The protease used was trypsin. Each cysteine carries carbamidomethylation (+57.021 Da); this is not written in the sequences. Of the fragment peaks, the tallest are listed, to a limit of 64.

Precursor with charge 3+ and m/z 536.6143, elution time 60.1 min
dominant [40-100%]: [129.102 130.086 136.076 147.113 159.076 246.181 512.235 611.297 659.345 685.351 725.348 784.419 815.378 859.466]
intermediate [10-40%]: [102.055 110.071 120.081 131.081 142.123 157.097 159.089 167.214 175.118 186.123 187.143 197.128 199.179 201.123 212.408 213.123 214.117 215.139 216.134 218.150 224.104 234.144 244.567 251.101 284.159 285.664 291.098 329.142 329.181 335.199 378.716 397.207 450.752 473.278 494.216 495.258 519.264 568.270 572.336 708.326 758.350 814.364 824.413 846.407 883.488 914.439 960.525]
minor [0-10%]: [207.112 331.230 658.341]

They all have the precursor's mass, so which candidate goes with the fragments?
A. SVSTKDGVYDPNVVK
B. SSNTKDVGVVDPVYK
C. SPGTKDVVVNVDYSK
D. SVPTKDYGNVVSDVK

The peptide is SPGTKDVVVNVDYSK (C). Ion types: b and y; matched: 2 for A, 1 for B, 10 for C and 3 for D.

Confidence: 99%
Ion assignments:
129.102,y1-H2O+
130.086,y1-NH3+
131.081,int. GT-CO
136.076,immonium Y
147.113,y1+
157.097,a2+
159.076,int. GT
214.117,a3+
216.134,y2-H2O+
224.104,b3-H2O+
234.144,y2+
251.101,int. YS
329.142,int. NVD
397.207,y3+
512.235,y4+
568.270,b6-H2O+
611.297,y5+
685.351,b7+
708.326,y6-NH3+
725.348,y6+
784.419,b8+
824.413,y7+
883.488,b9+